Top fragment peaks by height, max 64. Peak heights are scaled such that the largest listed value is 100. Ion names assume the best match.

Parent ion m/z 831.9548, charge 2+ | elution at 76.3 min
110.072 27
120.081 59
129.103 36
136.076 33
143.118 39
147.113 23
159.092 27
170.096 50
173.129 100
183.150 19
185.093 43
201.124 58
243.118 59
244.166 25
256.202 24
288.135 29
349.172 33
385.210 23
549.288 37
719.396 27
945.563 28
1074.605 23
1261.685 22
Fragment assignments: 147.113: y1, 349.172: y3, 549.288: y5, 719.396: y7, 945.563: y9, 1074.605: y10, 201.124: b2, 129.103: y1-H2O, 385.210: b4-H2O, 173.129: a2, 288.135: int. TW, 159.092: Imm-W
Ranking:
  SITTWEILAVSLSDK (confidence 0.99)
Cleavages seen: 7 of 14
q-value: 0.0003
Order not shown by the fragments: S1-I2, T3-W5, A9-V10, S11-L12, S13-D14

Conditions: Derived from Equus caballus. Experimental condition: material: synovial fluid; extract: ProteoMiner depleted. Protein digestion was performed with trypsin. Instrument used: Q Exactive.